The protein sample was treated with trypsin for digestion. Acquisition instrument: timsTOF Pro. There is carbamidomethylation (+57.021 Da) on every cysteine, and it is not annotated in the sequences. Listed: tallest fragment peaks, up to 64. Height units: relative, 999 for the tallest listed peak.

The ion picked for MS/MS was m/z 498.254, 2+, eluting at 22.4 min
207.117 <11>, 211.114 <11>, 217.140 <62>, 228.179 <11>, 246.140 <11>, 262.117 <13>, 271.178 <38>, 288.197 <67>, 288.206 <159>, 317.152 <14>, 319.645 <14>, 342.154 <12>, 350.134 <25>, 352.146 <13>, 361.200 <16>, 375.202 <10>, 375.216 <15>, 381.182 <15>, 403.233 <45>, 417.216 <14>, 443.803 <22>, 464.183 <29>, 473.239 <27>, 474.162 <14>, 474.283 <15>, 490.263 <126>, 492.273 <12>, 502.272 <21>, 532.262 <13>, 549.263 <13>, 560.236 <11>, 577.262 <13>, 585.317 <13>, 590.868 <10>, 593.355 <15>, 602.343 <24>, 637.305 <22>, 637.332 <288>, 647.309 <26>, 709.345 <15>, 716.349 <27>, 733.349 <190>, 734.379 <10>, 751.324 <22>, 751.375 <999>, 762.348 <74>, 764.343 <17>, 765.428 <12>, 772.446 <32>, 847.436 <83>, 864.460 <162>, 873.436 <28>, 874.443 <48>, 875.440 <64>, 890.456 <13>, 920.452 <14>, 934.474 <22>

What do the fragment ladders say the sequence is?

The precursor sits at m/z 498.254 with charge 2+, so the neutral mass is 994.493 Da.

y series, C-terminal residue first, counted from water plus a proton (19.018):
y2 288.206: +269.188 = perhaps L/I + R (order unknown)
y3 403.233: +115.027 = D
y4 490.263: +87.030 = S
y5 637.332: +147.069 = F
y6 751.375: +114.043 = N
y7 864.460: +113.085 = L/I
Gap between the last y ion and the whole peptide (MH+): 131.04 = M

From these steps alone: MLNFSD[269.188]. Mass does not tell L from I, so L stands for either.

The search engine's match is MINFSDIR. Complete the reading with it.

The gap of 269.188 is IR, calculated 269.185.
Its calculated mass is 994.491 Da, and the precursor gives 994.493.

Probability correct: 99%
Matched peaks:
217.140: a2+
262.117: internal NF
271.178: y2-NH3+
288.206: y2+
350.134: internal FSD
375.202: internal INF
403.233: y3+
473.239: y4-NH3+
490.263: y4+
637.332: y5+
751.375: y6+
847.436: y7-NH3+
864.460: y7+